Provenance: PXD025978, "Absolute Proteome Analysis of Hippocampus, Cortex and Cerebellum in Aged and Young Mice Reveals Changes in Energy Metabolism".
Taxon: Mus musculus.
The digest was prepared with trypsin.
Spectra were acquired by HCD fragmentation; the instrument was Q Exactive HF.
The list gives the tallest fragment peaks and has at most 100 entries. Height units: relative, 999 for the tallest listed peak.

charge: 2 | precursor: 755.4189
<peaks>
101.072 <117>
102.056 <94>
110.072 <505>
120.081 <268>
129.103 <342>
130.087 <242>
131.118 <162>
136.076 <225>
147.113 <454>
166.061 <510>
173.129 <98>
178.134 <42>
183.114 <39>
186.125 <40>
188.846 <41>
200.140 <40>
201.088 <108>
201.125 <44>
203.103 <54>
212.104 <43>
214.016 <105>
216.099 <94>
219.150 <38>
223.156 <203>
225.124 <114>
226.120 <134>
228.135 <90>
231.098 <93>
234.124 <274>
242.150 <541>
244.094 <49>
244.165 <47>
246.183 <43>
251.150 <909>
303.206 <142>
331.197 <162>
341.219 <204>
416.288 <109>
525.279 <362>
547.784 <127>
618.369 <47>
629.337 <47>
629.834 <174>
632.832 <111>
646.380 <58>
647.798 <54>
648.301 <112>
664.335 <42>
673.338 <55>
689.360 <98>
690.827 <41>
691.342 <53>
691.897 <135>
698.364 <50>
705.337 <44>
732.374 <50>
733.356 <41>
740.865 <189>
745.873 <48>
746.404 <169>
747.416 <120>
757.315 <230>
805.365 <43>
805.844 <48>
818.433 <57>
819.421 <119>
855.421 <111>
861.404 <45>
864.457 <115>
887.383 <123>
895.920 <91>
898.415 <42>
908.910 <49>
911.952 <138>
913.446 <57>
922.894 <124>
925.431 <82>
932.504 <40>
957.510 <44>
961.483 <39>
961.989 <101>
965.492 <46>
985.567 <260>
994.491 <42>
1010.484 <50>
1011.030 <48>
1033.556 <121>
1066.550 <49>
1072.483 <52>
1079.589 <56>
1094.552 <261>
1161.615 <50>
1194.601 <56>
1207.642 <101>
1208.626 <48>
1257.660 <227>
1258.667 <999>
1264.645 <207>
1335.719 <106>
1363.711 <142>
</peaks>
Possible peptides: {"GPRVDPLETELGVK": "confident"}
Modified residues: none
Elemental formula: C66H112N18O22
Intensity explained: 25%
Bonds covered: 7 of 13
Protein match: Ubiquitin-protein ligase E3A (Ube3a, O08759)
Residues: 417-430
Peak identities: 102.056: imm(E), 129.103: y1-H2O, 130.087: y1-NH3, 147.113: y1, 246.183: y2, 303.206: y3, 416.288: y4, 525.279: b5, 547.784: b10(2+), 632.832: b12(2+), 646.380: y6, 746.404: parent-H2O(2+), 864.457: b8, 965.492: b9, 985.567: y9, 1066.550: a10, 1094.552: b10, 1207.642: b11, 1264.645: b12, 1363.711: b13